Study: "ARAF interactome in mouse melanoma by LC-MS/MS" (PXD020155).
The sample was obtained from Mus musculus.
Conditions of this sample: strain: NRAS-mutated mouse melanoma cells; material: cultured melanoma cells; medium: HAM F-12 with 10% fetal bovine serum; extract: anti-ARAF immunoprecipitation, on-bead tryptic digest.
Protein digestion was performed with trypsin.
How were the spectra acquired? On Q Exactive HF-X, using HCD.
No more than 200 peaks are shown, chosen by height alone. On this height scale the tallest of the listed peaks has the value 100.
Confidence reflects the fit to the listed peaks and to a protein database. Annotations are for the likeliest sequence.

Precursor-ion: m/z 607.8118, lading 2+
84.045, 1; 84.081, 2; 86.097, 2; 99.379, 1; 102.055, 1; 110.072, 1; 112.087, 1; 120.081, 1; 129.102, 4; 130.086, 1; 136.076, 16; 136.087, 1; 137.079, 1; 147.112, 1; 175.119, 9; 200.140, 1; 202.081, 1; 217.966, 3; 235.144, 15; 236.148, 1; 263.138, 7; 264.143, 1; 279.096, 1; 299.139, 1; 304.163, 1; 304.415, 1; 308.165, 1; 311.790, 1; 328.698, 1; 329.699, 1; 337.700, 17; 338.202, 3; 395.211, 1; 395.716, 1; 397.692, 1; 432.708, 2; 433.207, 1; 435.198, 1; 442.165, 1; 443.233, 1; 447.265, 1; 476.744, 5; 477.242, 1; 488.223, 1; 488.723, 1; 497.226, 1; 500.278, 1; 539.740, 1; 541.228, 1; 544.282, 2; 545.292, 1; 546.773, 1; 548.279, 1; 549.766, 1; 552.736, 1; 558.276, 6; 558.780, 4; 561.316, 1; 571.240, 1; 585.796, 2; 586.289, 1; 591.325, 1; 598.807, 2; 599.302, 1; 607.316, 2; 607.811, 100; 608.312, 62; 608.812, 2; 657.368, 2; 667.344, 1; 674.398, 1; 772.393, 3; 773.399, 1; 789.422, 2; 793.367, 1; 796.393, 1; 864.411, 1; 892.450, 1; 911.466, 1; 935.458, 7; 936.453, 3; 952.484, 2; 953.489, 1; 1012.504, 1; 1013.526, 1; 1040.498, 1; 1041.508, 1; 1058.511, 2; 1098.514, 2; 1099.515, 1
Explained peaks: precursor++ 607.811, precursor++ iso1 608.312, y5++ 337.700, Y immonium 136.076, a2+ 235.144, y1+ 175.119, y7-NH3+ 935.458, b2+ 263.138, y8++ 558.276, y7++ 476.744, y8++ iso1 558.780, y5++ iso1 338.202, y6-NH3+ 772.393, y7-NH3+ iso1 936.453, precursor-H2O++ 598.807, y7+ 952.484, precursor++ iso2 608.812, L/I immonium 86.097, y5-NH3+ 657.368, y4-NH3+ 544.282, y8-NH3+ 1098.514, y6+ 789.422, a8+ 1012.504, y6-NH3+ iso1 773.399, b8+ 1040.498, y7++ iso1 477.242, y5+ 674.398, R-NH3 immonium 112.087, a2+ iso1 236.148, y8-NH3+ iso1 1099.515, b2+ iso1 264.143, y6++ 395.211, y2+ 304.163, y8-NH3++ 549.766, y7+ iso1 953.489, y4+ 561.316, Y immonium iso1 137.079, y3-NH3+ 443.233, b8+ iso1 1041.508, E immonium 102.055, b4+ 541.228, YD internal 279.096, b7+ 911.466, y6++ iso1 395.716, y5-H2O++ 328.698, E-H2O immonium 84.045, LTRE internal 500.278
Likeliest peptide: VYYDLTRER - 0.99
Chemical formula: C54H83N15O17 | Precursor mass error: -0.1 ppm | Bond coverage: 7 of 8 | Organism: Mus musculus | Precursor neutral mass: 1213.609 Da